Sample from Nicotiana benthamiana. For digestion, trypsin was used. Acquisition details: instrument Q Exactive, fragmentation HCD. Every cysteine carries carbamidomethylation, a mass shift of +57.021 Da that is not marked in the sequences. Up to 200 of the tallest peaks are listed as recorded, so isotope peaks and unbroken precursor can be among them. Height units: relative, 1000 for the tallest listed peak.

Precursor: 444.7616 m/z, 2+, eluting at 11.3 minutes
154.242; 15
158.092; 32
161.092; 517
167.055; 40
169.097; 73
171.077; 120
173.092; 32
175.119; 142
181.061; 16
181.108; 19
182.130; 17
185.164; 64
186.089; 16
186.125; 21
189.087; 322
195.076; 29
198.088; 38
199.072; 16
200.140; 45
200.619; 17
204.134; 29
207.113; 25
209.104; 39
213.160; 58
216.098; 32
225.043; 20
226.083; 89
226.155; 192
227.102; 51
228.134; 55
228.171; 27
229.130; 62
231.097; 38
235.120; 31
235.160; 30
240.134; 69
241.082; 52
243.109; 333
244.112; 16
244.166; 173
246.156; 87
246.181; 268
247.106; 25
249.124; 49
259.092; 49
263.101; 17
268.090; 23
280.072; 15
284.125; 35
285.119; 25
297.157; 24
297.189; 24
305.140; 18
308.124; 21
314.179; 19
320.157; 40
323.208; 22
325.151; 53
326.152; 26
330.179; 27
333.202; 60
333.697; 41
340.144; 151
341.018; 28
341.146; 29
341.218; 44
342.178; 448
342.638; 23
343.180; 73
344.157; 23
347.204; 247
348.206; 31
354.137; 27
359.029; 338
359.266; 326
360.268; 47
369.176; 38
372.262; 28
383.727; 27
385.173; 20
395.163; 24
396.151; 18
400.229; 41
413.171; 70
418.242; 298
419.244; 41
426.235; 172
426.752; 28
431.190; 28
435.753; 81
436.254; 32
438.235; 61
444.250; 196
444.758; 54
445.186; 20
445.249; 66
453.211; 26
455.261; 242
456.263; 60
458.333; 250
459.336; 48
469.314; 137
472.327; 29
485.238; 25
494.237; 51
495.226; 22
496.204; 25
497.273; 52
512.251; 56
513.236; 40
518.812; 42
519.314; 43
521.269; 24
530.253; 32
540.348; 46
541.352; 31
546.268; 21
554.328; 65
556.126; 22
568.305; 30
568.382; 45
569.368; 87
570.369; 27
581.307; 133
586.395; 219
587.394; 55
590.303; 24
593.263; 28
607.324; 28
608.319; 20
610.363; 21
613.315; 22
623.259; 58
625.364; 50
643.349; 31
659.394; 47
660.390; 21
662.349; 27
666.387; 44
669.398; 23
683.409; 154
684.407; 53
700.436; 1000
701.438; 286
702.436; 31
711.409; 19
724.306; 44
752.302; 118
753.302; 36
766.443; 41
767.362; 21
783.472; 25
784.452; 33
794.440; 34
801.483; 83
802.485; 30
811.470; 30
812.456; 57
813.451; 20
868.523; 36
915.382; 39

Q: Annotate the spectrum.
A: 246.181 y2 +VK; 359.266 y3 +L; 458.333 y4 +V; 586.395 y5 +Q; 700.436 y6 +N; 801.483 y7 +T; 189.087 b2 +ST; 431.190 b4 +NQ; 530.253 b5 +V; 228.171 y2-H2O; 569.368 y5-NH3; 683.409 y6-NH3; 783.472 y7-H2O; 784.452 y7-NH3; 171.077 b2-H2O; 285.119 b3-H2O; 512.251 b5-H2O; 513.236 b5-NH3; 161.092 a2; 435.753 prec-H2O 2+; 341.218 int QVL; 342.178 int NQV; 344.157 int TNQ; 455.261 int NQVL; 343.180 int NQV M+1; 360.268 y3 M+1; 436.254 prec-H2O 2+ M+1; 456.263 int NQVL M+1; 459.336 y4 M+1; 570.369 y5-NH3 M+1; 587.394 y5 M+1; 684.407 y6-NH3 M+1; 701.438 y6 M+1; 702.436 y6 M+2; 802.485 y7 M+1

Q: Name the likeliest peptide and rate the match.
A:
#1 STNQVLVK 99%
Another precursor seems to contribute: MAHPEGEYATAR, 3+, precursor 444.87. Ions: 175.119 y1; 246.156 y2; 340.144 b3; 347.204 y3; 418.242 y4; 581.307 y5; 623.259 b6; 752.302 b7